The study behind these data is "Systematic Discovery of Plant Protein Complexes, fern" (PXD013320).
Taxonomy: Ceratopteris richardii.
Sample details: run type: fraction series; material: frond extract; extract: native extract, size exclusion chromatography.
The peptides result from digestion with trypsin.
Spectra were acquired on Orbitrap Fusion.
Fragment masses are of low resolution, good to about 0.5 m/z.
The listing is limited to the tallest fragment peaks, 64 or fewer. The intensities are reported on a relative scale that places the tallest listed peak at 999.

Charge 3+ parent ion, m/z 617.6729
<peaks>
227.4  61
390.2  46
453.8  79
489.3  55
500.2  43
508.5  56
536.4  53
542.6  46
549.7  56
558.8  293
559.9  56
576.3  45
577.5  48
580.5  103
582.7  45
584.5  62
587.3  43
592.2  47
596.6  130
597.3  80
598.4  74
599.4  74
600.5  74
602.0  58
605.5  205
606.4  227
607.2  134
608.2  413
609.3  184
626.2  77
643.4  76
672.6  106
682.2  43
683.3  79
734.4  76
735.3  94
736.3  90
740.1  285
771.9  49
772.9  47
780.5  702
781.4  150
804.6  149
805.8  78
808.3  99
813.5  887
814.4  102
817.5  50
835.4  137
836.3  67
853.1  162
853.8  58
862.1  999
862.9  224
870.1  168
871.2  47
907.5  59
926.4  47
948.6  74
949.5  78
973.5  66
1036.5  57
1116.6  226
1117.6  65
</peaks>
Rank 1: KYSEVKPALTNMVTAAK (almost certain)
Calculated monoisotopic mass: 1849.9972 Da
Explained intensity: 36%
From protein: 5-methyltetrahydropteroyltriglutamate--homocysteine S-methyltransferase (KP509_14G083200, A0A8T2TEU5)
Protein positions: 740-756
Protein's organism: Ceratopteris richardii
Order not fixed by the main ion series: S3-E4, V5-K6, P7-A8, N11-M12, T14-K17
Ions assigned:
862.1,y16++
780.5,y15++
558.8,y11++
1116.6,y11
853.1,b16++ or y16-H2O++
835.4,y8
672.6,y13++
808.3,b15-H2O++
735.3,b6
734.4,y7
948.6,y9
836.3,y8 M+1
489.3,y5
390.2,y4